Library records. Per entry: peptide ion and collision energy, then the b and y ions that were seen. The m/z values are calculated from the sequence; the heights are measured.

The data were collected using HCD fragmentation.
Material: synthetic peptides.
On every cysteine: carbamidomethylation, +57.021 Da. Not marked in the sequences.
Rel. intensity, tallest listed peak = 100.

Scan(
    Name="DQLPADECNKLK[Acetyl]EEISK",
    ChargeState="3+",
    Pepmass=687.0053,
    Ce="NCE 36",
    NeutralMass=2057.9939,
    mass=[147.113, 234.145, 244.093, 347.229, 357.177, 476.271, 605.314, 645.840, 710.361, 767.875, 775.420, 803.393, 851.919, 888.504, 908.461, 1016.599, 1130.642, 1290.672, 1419.715, 1534.742],
    abundance=[8, 23, 100, 7, 6, 8, 8, 2, 3, 6, 10, 6, 28, 10, 4, 4, 4, 4, 2, 2],
    annotation=["y1", "y2", "b2", "y3", "b3", "y4", "y5", "y10^2+", "y11^2+", "y12^2+", "y6", "y13^2+", "y14^2+", "y7", "y15^2+", "y8", "y9", "y10", "y11", "y12"]
)

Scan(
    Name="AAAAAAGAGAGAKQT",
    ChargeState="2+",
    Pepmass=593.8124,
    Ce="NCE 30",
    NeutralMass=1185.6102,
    mass=[120.066, 143.081, 214.119, 248.124, 285.156, 356.193, 376.219, 427.230, 470.254, 484.251, 504.278, 555.289, 612.310, 632.336, 683.347, 760.395, 831.432, 902.469, 939.501, 973.506, 1044.543, 1067.559],
    abundance=[5, 39, 92, 14, 100, 89, 10, 76, 6, 12, 11, 23, 5, 15, 11, 57, 64, 51, 6, 24, 13, 5],
    annotation=["y1", "b2", "b3", "y2", "b4", "b5", "y3", "b6", "b13^2+", "b7", "y5", "b8", "b9", "y7", "b10", "y9", "y10", "y11", "b13", "y12", "y13", "b14"]
)

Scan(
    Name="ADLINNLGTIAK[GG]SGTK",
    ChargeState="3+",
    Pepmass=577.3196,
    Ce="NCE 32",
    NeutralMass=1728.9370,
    mass=[147.113, 187.071, 248.160, 300.155, 305.182, 353.198, 392.214, 409.740, 413.239, 460.264, 488.775, 527.282, 545.317, 602.338, 634.352, 641.325, 659.360, 705.389, 715.902, 754.409, 772.444, 818.473, 919.521, 976.542, 1089.626, 1203.669, 1317.712],
    abundance=[9, 27, 3, 34, 9, 5, 30, 6, 5, 3, 2, 3, 3, 7, 37, 6, 15, 82, 12, 3, 3, 31, 23, 100, 18, 9, 8],
    annotation=["y1", "b2", "y2", "b3", "y3", "y6^2+", "y4", "y7^2+", "b4", "y8^2+", "y9^2+", "b5", "y10^2+", "y11^2+", "y5", "b6", "y12^2+", "y6", "y13^2+", "b7", "y14^2+", "y7", "y8", "y9", "y10", "y11", "y12"]
)

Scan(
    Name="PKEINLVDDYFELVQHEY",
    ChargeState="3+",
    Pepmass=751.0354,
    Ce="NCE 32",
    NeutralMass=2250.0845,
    mass=[182.081, 226.155, 338.158, 348.208, 355.198, 394.701, 397.742, 448.183, 455.256, 468.282, 512.769, 532.756, 576.241, 582.325, 594.301, 667.835, 675.310, 695.409, 732.356, 788.394, 788.898, 794.477, 909.504, 917.436, 1024.531, 1064.505, 1187.594, 1227.568, 1334.663, 1342.595, 1457.622, 1463.705],
    abundance=[26, 16, 6, 11, 9, 4, 2, 100, 10, 13, 51, 7, 50, 21, 10, 5, 81, 47, 14, 72, 7, 25, 11, 65, 42, 43, 49, 6, 11, 4, 14, 12],
    annotation=["y1", "b2", "y5^2+", "b6^2+", "b3", "y6^2+", "b7^2+", "y3", "b8^2+", "b4", "b9^2+", "y8^2+", "y4", "b5", "b10^2+", "b11^2+", "y5", "b6", "b12^2+", "y6", "b13^2+", "b7", "b8", "y7", "b9", "y8", "b10", "y9", "b11", "y10", "y11", "b12"]
)

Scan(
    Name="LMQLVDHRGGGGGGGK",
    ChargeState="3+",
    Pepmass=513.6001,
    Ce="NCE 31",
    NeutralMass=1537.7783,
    mass=[147.113, 204.134, 245.132, 261.156, 318.177, 351.686, 373.190, 375.199, 420.215, 432.220, 477.729, 486.274, 489.242, 527.263, 546.263, 583.805, 639.822, 647.834, 668.333, 696.844, 702.364, 713.354, 839.423, 954.450, 1053.518, 1166.603],
    abundance=[13, 5, 15, 3, 1, 2, 24, 2, 100, 5, 27, 4, 3, 51, 7, 87, 53, 72, 1, 5, 5, 48, 20, 10, 7, 2],
    annotation=["y1", "y2", "b2", "y3", "y4", "y9^2+", "b3", "y5", "y10^2+", "y6", "y11^2+", "b4", "y7", "y12^2+", "y8", "y13^2+", "b13^2+", "y14^2+", "b14^2+", "b15^2+", "y9", "y15^2+", "y10", "y11", "y12", "y13"]
)

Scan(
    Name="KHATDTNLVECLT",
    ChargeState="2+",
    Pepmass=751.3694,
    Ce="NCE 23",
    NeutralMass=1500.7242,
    mass=[120.066, 233.150, 266.161, 337.198, 393.180, 438.246, 441.227, 490.762, 522.223, 553.273, 555.283, 621.291, 635.298, 654.321, 691.840, 734.375, 768.363, 848.418, 881.448, 980.516, 1109.559, 1269.589],
    abundance=[3, 13, 5, 3, 22, 2, 7, 13, 16, 3, 17, 22, 87, 2, 100, 5, 5, 4, 16, 38, 26, 9],
    annotation=["y1", "y2", "b2", "b3", "y3", "b4", "b8^2+", "b9^2+", "y4", "b5", "b10^2+", "y5", "b11^2+", "b6", "b12^2+", "y6", "b7", "y7", "b8", "b9", "b10", "b11"]
)

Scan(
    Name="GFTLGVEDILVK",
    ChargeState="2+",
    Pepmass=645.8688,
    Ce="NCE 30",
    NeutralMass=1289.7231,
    mass=[147.113, 205.097, 246.181, 306.145, 359.265, 472.349, 476.250, 493.300, 543.824, 575.319, 587.376, 704.361, 716.419, 815.487, 872.509, 985.593, 1086.641],
    abundance=[10, 18, 5, 31, 8, 6, 3, 3, 2, 5, 4, 4, 23, 15, 100, 25, 12],
    annotation=["y1", "b2", "y2", "b3", "y3", "y4", "b5", "y9^2+", "y10^2+", "b6", "y5", "b7", "y6", "y7", "y8", "y9", "y10"]
)

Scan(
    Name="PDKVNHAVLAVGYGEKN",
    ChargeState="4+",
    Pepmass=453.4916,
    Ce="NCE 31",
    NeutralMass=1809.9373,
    mass=[133.061, 213.087, 224.114, 261.156, 305.645, 334.156, 341.182, 346.180, 381.698, 390.198, 431.233, 440.250, 447.220, 487.775, 523.293, 572.827, 601.338, 610.283, 667.305, 691.352, 762.389, 766.373, 861.458, 974.542, 1045.579],
    abundance=[5, 8, 2, 31, 12, 2, 1, 3, 34, 7, 57, 2, 79, 68, 100, 6, 13, 16, 39, 2, 3, 1, 5, 2, 5],
    annotation=["y1", "b2", "y4^2+", "y2", "y5^2+", "y6^2+", "b3", "b6^2+", "b7^2+", "y3", "b8^2+", "b4", "y4", "b9^2+", "b10^2+", "b11^2+", "b12^2+", "y5", "y6", "b6", "b7", "y7", "b8", "b9", "b10"]
)

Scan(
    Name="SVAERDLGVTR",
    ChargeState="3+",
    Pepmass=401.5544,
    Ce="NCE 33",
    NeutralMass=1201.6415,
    mass=[175.119, 187.108, 276.167, 375.235, 408.738, 432.257, 464.248, 473.259, 508.778, 545.341, 558.312, 660.367],
    abundance=[15, 9, 3, 2, 8, 9, 1, 7, 100, 10, 5, 7],
    annotation=["y1", "b2", "y2", "y3", "y7^2+", "y4", "b9^2+", "y8^2+", "y9^2+", "y5", "y10^2+", "y6"]
)

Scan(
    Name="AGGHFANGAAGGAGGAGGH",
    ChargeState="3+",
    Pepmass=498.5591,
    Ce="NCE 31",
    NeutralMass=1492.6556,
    mass=[129.066, 156.077, 186.087, 213.098, 263.622, 270.120, 320.644, 323.146, 341.157, 356.162, 356.662, 392.180, 398.178, 427.699, 455.200, 470.215, 526.237, 541.252, 583.258, 640.280, 641.290, 655.295, 711.317, 712.316, 783.353, 854.390],
    abundance=[12, 100, 11, 15, 6, 22, 3, 5, 14, 4, 7, 10, 19, 5, 63, 7, 16, 7, 16, 33, 13, 3, 13, 29, 26, 6],
    annotation=["b2", "y1", "b3", "y2", "y7^2+", "y3", "y9^2+", "b4", "y4", "y10^2+", "b8^2+", "b9^2+", "y5", "b10^2+", "y6", "b5", "y7", "b6", "y8", "y9", "b17^2+", "b7", "y10", "b8", "b9", "b10"]
)